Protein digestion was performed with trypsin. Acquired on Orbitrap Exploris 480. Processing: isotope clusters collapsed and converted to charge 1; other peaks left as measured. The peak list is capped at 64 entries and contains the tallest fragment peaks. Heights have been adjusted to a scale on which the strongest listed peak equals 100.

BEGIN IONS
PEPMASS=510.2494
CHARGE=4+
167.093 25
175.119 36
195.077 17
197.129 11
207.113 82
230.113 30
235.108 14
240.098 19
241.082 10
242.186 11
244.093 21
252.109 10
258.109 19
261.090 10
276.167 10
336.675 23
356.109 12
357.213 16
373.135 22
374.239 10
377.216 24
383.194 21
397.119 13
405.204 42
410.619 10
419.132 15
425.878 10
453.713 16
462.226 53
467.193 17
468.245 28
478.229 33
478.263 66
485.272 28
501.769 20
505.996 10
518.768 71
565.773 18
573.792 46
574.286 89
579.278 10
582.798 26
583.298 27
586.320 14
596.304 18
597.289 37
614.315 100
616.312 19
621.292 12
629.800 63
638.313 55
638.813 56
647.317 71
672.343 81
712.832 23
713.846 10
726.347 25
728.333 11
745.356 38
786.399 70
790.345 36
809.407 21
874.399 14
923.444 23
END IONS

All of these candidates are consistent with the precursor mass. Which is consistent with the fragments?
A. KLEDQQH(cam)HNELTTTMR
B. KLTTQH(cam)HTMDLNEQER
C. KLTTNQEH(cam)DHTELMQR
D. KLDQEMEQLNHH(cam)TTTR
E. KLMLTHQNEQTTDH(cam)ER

Option: D; peptide: KLDQEMEQLNHH(cam)TTTR.

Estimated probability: 90%
Peak assignments: 175.12 [y1], 230.11 [int. QE-CO], 240.10 [int. QE-H2O], 242.19 [b2], 244.09 [int. DQ], 252.11 [int. NH], 258.11 [int. QE], 261.09 [int. EM], 276.17 [y2], 336.68 [y5++], 357.21 [b3], 373.14 [int. DQE], 377.22 [y3], 405.20 [y6++], 453.71 [y7-NH3++], 462.23 [y7++], 468.25 [b4-NH3], 478.23 [y15++++], 478.26 [y4], 485.27 [b4], 506.00 [p-NH3++++], 518.77 [y8++], 573.79 [y9-H2O++], 574.29 [y9-NH3++], 582.80 [y9++], 583.30 [y9++ 13C], 586.32 [a5], 596.30 [b5-H2O], 597.29 [b5-NH3], 614.32 [b5], 638.31 [y10-H2O++], 638.81 [y10-H2O++ 13C], 647.32 [y10++], 672.34 [y5], 728.33 [b6-NH3], 745.36 [b6], 809.41 [y6], 874.40 [b7], 923.44 [y7]